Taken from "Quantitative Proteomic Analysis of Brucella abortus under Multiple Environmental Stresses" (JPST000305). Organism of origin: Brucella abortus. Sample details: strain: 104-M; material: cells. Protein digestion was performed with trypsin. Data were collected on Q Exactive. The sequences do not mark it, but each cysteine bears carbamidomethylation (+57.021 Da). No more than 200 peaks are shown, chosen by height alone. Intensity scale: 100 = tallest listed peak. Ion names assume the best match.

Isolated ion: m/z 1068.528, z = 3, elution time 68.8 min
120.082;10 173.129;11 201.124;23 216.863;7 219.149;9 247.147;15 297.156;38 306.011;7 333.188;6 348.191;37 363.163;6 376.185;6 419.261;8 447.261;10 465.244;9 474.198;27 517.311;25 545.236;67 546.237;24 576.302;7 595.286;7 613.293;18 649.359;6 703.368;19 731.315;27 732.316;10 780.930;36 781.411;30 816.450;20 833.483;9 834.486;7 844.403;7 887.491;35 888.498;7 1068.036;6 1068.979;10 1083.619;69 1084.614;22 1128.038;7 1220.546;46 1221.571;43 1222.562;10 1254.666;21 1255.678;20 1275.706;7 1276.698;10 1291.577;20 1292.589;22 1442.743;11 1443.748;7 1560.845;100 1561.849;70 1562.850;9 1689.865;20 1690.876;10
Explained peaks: 333.19 y3, 517.31 y5, 703.37 y7, 816.45 y8, 887.49 y9, 1083.62 y11, 1254.67 y13, 1442.74 y15, 1128.04 y23++, 613.29 b6, 595.29 b6-H2O, 297.16 internal QPA, 465.24 internal PAQPA, 888.50 y9 isotope, 1084.61 y11 isotope, 1255.68 y13 isotope, 1443.75 y15 isotope
Interpretation: TSQPAQPAPAPGADLCAQGMGNPVAIADALSAR
Confidence in the match: fairly high, 90%
Not ruled out: nothing close
Mods: only the fixed ones | Formula: C134H219N41O46S2 | Monoisotopic mass: 3202.5499 Da | Intensity explained: 30% | Source protein: Cell division coordinator CpoB (cpoB, Q57BI7) | Taxon: Brucella abortus | Stretches of unproven order: T1-Q6, P7-A10, P11-Q18, G19-M20, G21-N22, P23-V24, A27-D28, A29-L30, S31-R33
Probable second peptide in the scan: TVFVEPTSGNTGIALAFAAAAK (2+, m/z 1068.57): 201.12 b2, 348.19 b3, 447.26 b4, 576.30 b5, 833.48 y9, 1275.71 y14